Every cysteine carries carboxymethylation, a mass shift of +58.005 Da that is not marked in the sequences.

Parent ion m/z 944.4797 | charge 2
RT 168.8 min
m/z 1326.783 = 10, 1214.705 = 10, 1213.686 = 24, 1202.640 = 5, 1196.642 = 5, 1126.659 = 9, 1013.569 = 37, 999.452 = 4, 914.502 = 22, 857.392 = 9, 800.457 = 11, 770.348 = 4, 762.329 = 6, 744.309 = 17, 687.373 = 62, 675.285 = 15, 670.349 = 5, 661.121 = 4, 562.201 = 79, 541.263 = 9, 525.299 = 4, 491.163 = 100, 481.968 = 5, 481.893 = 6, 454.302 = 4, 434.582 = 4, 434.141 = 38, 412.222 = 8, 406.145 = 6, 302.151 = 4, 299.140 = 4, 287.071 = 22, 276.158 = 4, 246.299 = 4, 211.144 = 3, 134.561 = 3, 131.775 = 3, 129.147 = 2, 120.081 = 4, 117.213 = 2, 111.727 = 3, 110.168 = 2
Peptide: (+27.99)-CPFGALSIVNLPSNLEK
Estimated probability: 0.90
Other candidates: n/a
PTMs: formylation on the N-terminus
Explained intensity: 85%
Backbone bonds with an ion: 11 of 16
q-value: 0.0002
Observed mass: 1886.945 Da
Peaks accounted for:
276.158  y2
687.373  y6
800.457  y7
914.502  y8
1013.569  y9
1126.659  y10
1213.686  y11
1326.783  y12
287.071  b2
434.141  b3
491.163  b4
562.201  b5
675.285  b6
670.349  y6-NH3
744.309  b7-H2O
857.392  b8-H2O
406.145  a3
211.144  internal LP
302.151  internal PFG
412.222  internal NLPS
541.263  internal PSNLE
120.081  F immonium

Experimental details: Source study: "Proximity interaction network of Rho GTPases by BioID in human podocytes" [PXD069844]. Species sampled: Homo sapiens. The digest was prepared with trypsin. Instrument used: Orbitrap Fusion.